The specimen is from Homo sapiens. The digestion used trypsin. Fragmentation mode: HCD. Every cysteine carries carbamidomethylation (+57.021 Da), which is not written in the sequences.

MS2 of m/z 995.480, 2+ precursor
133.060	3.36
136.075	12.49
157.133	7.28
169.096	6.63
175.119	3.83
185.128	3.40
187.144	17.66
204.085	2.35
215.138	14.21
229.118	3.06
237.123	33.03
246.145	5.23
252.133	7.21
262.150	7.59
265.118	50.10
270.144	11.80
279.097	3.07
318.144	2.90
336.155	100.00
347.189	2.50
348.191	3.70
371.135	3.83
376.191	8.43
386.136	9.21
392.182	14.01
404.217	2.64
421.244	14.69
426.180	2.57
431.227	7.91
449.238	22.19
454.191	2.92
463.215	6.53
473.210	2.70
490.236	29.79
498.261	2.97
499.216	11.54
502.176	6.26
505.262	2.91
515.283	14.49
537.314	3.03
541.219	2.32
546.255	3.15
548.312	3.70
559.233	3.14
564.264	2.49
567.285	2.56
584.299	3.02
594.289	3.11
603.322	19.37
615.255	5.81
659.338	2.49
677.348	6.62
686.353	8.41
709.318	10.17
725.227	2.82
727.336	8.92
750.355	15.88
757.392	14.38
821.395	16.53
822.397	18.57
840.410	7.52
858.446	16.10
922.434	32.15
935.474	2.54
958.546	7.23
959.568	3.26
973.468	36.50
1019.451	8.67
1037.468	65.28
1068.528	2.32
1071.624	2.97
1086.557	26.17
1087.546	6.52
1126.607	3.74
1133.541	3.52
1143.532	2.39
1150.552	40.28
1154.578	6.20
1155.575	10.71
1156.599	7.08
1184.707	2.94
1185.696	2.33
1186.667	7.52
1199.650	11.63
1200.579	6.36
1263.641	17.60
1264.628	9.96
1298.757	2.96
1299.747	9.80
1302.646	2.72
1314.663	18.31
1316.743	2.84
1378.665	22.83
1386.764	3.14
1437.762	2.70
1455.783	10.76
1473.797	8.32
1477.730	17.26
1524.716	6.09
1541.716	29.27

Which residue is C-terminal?
Arginine, i.e. R.

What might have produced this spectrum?
TYAIYDLLDTAM[+15.9949]INNSR
Confidence: 0.99

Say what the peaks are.
imm Y 136.075 | int(AI-CO) 157.133 | y1 175.119 | int(AI) 185.128 | int(DL) 229.118 | a2 237.123 | y2 262.150 | b2 265.118 | int(YD) 279.097 | b3-H2O 318.144 | b3 336.155 | int(YAI) 348.191 | y3 376.191 | int(IYD) 392.182 | a4 421.244 | b4-H2O 431.227 | b4 449.238 | int(AIYD) 463.215 | y4-NH3 473.210 | y4 490.236 | int(IYDL) 505.262 | b5-H2O 594.289 | y5 603.322 | y6-CH4SO 686.353 | b6-H2O 709.318 | b6 727.336 | y6 750.355 | y7-CH4SO 757.392 | y7 821.395 | b7-H2O 822.397 | b7 840.410 | y8-CH4SO 858.446 | y8 922.434 | b8-H2O 935.474 | y9-CH4SO 973.468 | y9-H2O 1019.451 | y9 1037.468 | b9 1068.528 | y10-CH4SO 1086.557 | y10-NH3 1133.541 | y10 1150.552 | y11 1263.641 | y12-CH4SO 1314.663 | y12 1378.665 | y13-CH4SO 1477.730 | y13-NH3 1524.716 | y13 1541.716

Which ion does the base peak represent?
The ion observed at m/z 336.155 is b3. It represents the first 3 residues (TYA), charge 1+.